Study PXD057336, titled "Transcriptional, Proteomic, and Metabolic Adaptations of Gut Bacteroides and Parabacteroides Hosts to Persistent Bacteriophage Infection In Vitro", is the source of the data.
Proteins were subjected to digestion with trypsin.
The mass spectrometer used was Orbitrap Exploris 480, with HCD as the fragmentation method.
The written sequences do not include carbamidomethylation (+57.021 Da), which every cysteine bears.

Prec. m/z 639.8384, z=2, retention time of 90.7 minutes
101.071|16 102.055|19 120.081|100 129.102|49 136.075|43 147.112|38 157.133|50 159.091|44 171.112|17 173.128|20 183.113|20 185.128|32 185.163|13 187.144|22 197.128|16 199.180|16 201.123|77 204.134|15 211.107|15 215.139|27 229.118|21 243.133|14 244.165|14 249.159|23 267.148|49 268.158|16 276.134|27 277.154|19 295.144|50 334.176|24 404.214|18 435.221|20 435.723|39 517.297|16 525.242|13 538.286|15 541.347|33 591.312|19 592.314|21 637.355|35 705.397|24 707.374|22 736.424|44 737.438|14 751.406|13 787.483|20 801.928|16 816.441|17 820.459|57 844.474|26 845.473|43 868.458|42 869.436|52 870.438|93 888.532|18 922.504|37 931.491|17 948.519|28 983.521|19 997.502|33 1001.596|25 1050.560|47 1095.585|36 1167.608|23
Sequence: EVGAWVVDYIK (prob. 99%)
Mods: none
Elemental formula: C61H91N13O17
Share of listed intensity explained: 26%
Bonds covered: 6 of 10
Protein: 3-isopropylmalate dehydrogenase (leuB, A0AAQ0LMT9)
Measured neutral mass: 1277.662 Da
Identified fragments:
201.123  a2
129.102  y1-H2O
1050.560  y9
159.091  Imm-W
736.424  y6
136.075  Imm-Y
147.112  y1
922.504  y7
637.355  y5
229.118  b2
102.055  a1
538.286  y4
211.107  b2-H2O
525.242  b5-H2O
Further peaks fit a co-eluting peptide: ALFQLQTMLSK [z=2] - b2 185.128, y6 707.374, y7 820.459, y8 948.519, y9 1095.585